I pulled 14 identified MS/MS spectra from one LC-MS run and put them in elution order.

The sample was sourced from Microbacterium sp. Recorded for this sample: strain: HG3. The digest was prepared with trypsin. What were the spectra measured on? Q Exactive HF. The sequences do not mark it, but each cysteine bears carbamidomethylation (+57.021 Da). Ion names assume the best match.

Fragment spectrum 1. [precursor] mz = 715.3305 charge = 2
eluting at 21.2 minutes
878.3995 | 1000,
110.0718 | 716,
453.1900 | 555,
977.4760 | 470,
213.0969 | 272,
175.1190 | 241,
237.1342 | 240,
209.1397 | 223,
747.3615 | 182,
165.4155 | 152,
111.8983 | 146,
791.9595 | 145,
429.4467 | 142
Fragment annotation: 878.3995 = y7, 110.0718 = immonium H, 453.1900 = b3, 977.4760 = y8, 175.1190 = y1, 237.1342 = HV internal, 209.1397 = HV-CO internal, 747.3615 = y6
What it could be:
1) WEHVMSEQVER | good, 90%
Chemical formula: C61H92N18O20S
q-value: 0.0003

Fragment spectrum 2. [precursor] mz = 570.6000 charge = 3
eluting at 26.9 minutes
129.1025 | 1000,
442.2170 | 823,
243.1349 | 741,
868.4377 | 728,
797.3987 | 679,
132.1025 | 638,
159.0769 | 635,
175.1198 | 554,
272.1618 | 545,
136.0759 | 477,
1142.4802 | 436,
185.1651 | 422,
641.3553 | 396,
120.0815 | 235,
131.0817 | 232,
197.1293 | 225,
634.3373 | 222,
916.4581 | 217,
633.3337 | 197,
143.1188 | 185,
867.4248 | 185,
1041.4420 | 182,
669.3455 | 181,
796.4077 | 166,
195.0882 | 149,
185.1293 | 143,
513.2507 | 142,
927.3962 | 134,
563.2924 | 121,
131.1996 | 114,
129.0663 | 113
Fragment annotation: 442.2170 = b4, 243.1349 = y2-H2O, 132.1025 = y1, 1142.4802 = b11, 1041.4420 = y9, 669.3455 = b7, 513.2507 = b5, 927.3962 = y8
What it could be:
1) RGNNAGVNDEDHGIEL | good, 90%
Chemical formula: C68H108N24O28
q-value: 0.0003

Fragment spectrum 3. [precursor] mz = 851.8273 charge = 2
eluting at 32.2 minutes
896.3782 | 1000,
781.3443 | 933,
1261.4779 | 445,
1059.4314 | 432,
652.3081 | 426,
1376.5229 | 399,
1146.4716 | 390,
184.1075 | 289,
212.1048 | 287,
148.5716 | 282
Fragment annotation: 896.3782 = y8, 781.3443 = y7, 1261.4779 = y11, 1059.4314 = y9, 652.3081 = y6, 1376.5229 = y12, 1146.4716 = y10, 184.1075 = a2, 212.1048 = b2
What it could be:
1) NPDDDSYDEGGFSER | firm, 99%
Chemical formula: C69H95N19O32
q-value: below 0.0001

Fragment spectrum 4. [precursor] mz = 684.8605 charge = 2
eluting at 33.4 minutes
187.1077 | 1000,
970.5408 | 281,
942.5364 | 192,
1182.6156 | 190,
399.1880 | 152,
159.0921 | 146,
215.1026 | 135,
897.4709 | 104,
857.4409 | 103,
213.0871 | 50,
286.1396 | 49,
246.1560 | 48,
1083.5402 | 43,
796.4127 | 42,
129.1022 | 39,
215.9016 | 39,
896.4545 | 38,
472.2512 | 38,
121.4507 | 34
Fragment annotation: 187.1077 = y2, 970.5408 = b9, 942.5364 = a9, 1182.6156 = b11, 399.1880 = y4, 857.4409 = b8, 213.0871 = PD internal
What it could be:
1) KRDEASGLLPDPA | good, 90%
Chemical formula: C58H97N17O21
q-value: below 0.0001

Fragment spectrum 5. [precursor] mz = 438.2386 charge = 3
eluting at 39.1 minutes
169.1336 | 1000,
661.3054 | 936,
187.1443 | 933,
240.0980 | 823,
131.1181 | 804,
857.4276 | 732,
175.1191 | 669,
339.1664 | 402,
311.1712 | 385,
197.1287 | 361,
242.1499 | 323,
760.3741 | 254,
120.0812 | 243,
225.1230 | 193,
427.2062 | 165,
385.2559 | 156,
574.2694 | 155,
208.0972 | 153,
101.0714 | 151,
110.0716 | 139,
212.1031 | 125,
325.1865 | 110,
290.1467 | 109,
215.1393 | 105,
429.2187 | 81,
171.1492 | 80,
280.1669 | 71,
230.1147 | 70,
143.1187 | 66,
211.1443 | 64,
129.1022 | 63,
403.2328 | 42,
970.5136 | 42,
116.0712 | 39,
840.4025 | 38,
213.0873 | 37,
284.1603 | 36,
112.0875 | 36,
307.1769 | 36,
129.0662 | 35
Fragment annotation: 169.1336 = PV-CO internal, 661.3054 = y5, 187.1443 = TL-CO internal, 857.4276 = y7, 175.1191 = y1, 197.1287 = PV internal, 242.1499 = b2, 760.3741 = y6, 120.0812 = immonium F, 225.1230 = b2-NH3, 427.2062 = y3, 574.2694 = y4, 101.0714 = immonium Q, 110.0716 = immonium H, 212.1031 = QT-H2O internal, 325.1865 = b3-H2O, 290.1467 = y2, 215.1393 = TL internal, 429.2187 = y7++, 230.1147 = QT internal, 211.1443 = LP internal, 970.5136 = y8, 840.4025 = y7-NH3, 284.1603 = PVS internal, 112.0875 = immonium R-NH3
What it could be:
1) LQTLPVSFHDR | firm, 99%
Chemical formula: C59H93N17O17
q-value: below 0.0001

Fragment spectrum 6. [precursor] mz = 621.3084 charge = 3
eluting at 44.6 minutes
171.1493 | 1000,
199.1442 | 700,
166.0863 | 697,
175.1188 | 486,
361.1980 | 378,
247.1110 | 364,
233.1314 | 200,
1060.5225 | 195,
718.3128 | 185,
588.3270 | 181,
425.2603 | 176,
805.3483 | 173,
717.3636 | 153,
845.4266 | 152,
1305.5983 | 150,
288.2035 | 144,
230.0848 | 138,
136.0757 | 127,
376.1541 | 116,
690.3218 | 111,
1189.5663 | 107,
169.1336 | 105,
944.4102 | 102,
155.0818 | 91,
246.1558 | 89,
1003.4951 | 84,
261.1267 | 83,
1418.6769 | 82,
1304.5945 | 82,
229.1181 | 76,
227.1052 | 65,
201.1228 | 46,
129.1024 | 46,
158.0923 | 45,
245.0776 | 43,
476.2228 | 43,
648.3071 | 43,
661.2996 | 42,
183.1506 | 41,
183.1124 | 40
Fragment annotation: 171.1493 = a2, 199.1442 = b2, 175.1188 = y1, 247.1110 = VM[Oxidation] internal, 233.1314 = M[Oxidation]L-CO internal, 1060.5225 = y9, 588.3270 = y4, 425.2603 = y3, 717.3636 = y5, 845.4266 = y6, 288.2035 = y2, 136.0757 = immonium Y, 376.1541 = M[Oxidation]LD internal, 1189.5663 = y10, 1003.4951 = y8, 261.1267 = M[Oxidation]L internal, 1304.5945 = y11, 229.1181 = LD internal, 201.1228 = LD-CO internal, 158.0923 = y1-NH3, 245.0776 = DE internal
What it could be:
1) VVVM[Oxidation]LDEGGTQEYHLR | firm, 99%
Chemical formula: C80H128N22O27S
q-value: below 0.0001
Probable second peptide in the scan: VREEM[Oxidation]GPEIDDVDWR/3 at m/z 621.28, with 361.1980 = y2, 476.2228 = y3, 661.2996 = b5, 690.3218 = y5, 805.3483 = y6, 944.4102 = b8

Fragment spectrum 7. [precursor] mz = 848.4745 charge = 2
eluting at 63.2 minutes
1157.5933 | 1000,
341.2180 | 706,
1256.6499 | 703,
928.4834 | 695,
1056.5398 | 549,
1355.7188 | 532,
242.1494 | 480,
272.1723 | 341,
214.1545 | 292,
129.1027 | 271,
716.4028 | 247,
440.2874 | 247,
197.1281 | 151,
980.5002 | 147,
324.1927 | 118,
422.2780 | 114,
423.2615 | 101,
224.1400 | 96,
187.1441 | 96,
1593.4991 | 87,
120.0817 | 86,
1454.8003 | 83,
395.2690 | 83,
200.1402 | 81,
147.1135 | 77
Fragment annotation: 1157.5933 = y13, 341.2180 = b3, 1256.6499 = y14, 928.4834 = y10, 1056.5398 = y12, 1355.7188 = y15, 242.1494 = b2, 214.1545 = a2, 716.4028 = y8, 440.2874 = b4, 324.1927 = b3-NH3, 422.2780 = b4-H2O, 423.2615 = b4-NH3, 224.1400 = b2-H2O, 1454.8003 = y16
What it could be:
1) QLVVVTGAPDSALAAAGR | good, 90%
Chemical formula: C73H126N22O24
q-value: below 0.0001

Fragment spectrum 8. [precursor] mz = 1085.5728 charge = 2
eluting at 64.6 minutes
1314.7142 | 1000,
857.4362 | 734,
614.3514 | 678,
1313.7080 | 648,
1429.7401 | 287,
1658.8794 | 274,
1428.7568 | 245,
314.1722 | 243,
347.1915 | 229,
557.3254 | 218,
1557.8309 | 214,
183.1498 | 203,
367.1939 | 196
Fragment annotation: 1314.7142 = y13 isotope, 857.4362 = b8, 614.3514 = y6, 1313.7080 = y13, 1428.7568 = y14, 314.1722 = b3, 347.1915 = y3, 557.3254 = y5, 367.1939 = b4-H2O
What it could be:
1) ELAAQTKDPELAAAFGPIAEK | good, 90%
Chemical formula: C97H156N24O32
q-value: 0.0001

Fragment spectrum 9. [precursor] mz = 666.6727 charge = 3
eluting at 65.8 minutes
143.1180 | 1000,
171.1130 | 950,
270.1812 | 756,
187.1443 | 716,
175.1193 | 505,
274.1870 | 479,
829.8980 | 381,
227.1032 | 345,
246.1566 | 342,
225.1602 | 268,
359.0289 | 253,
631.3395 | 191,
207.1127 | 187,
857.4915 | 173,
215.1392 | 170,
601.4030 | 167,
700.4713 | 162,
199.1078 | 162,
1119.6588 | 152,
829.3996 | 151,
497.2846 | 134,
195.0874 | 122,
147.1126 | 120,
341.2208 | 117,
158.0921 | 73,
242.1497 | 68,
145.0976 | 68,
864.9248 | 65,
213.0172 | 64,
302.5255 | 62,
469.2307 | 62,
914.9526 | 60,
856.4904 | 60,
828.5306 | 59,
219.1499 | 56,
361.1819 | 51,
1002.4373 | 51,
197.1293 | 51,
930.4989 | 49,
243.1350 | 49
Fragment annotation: 143.1180 = a2, 171.1130 = b2, 270.1812 = b3, 175.1193 = y1, 227.1032 = PE internal, 631.3395 = y5, 215.1392 = EI-CO internal, 199.1078 = PE-CO internal, 829.3996 = y15++, 341.2208 = b4, 158.0921 = y1-NH3, 864.9248 = y16++, 469.2307 = PEIE internal, 1002.4373 = y9-NH3, 243.1350 = EI internal
What it could be:
1) GLVAPEIEAVESGDGRGWR | good, 90%
Chemical formula: C86H136N26O29
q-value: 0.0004

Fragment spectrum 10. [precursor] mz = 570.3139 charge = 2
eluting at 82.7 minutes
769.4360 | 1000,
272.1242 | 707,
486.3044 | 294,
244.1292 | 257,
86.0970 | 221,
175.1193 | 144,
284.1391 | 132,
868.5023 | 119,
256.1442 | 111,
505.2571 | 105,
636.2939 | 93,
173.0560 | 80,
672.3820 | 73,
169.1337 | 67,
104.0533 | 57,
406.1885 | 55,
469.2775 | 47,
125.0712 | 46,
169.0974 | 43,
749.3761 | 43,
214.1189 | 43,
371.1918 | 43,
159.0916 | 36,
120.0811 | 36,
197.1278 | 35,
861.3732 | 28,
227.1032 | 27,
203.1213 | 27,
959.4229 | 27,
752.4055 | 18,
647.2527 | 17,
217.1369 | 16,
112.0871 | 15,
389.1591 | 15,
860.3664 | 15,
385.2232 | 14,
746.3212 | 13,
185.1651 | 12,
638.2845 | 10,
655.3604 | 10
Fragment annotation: 769.4360 = y6, 272.1242 = b3, 486.3044 = y4, 244.1292 = a3, 86.0970 = immonium L/I, 175.1193 = y1, 284.1391 = PW internal, 868.5023 = y7, 256.1442 = PW-CO internal, 173.0560 = b2, 672.3820 = y5, 169.1337 = VP-CO internal, 469.2775 = y4-NH3, 371.1918 = b4, 159.0916 = immonium W, 197.1278 = VP internal, 752.4055 = y6-NH3, 112.0871 = immonium R-NH3, 385.2232 = y6++, 655.3604 = y5-NH3
What it could be:
1) DGVVPWPTLR | firm, 99%
Chemical formula: C53H82N14O14
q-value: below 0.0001

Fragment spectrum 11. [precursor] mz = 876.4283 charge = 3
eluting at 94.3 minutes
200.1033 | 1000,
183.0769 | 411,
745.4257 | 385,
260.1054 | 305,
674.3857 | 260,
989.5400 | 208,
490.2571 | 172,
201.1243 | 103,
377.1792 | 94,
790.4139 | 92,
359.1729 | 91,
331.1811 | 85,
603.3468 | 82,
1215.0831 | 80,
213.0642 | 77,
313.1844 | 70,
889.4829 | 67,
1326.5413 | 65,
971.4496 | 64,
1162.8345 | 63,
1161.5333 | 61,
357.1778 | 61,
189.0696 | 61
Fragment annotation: 200.1033 = b2, 183.0769 = b2-NH3, 745.4257 = y7, 674.3857 = y6, 989.5400 = y9, 490.2571 = y4, 201.1243 = LS internal, 377.1792 = y3, 359.1729 = y3-H2O, 603.3468 = y5, 313.1844 = b3
What it could be:
1) AQLSAATTERESDYDMLAALLSDR | good, 90%
Chemical formula: C109H179N31O42S
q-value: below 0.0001

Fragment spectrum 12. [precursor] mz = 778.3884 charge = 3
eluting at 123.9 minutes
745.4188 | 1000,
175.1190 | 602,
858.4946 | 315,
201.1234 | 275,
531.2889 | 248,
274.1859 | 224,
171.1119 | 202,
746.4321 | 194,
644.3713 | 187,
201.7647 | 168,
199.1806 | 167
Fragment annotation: 745.4188 = y6, 175.1190 = y1, 858.4946 = y7, 531.2889 = y4, 274.1859 = y2, 644.3713 = y5
What it could be:
1) NGMSSWLDEAGVDILTLQEVR | good, 90%
Chemical formula: C100H161N27O35S
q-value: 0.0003

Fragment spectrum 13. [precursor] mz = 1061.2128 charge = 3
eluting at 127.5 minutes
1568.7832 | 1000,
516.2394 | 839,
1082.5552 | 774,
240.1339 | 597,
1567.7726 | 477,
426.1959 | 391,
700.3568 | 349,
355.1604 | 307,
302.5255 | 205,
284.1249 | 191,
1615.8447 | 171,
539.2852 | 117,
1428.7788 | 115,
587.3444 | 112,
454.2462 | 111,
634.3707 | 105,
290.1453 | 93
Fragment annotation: 516.2394 = y4, 1082.5552 = y9, 240.1339 = PAA internal, 1567.7726 = y14, 426.1959 = b5, 700.3568 = y6, 355.1604 = b4, 284.1249 = b3, 539.2852 = b6, 454.2462 = PVWA internal, 290.1453 = y2
What it could be:
1) ADPAALDDIVAAVHAALPAESTPVWAIPEDR | good, 90%
Chemical formula: C142H221N37O46
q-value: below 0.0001

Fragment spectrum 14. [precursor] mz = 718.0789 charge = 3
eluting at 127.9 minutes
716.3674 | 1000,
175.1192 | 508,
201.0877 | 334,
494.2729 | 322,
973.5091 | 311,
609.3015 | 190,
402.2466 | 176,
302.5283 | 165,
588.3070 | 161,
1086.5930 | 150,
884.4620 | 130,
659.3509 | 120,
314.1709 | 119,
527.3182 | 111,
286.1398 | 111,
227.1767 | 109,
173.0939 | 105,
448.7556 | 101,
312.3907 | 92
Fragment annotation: 716.3674 = y7, 175.1192 = y1, 201.0877 = b2, 973.5091 = y10, 402.2466 = y3, 588.3070 = y5, 1086.5930 = y11, 659.3509 = y6, 314.1709 = b3, 227.1767 = LI internal, 173.0939 = a2
What it could be:
1) EALILQTALILGSIGAADQVR | good, 90%
Chemical formula: C95H166N26O30
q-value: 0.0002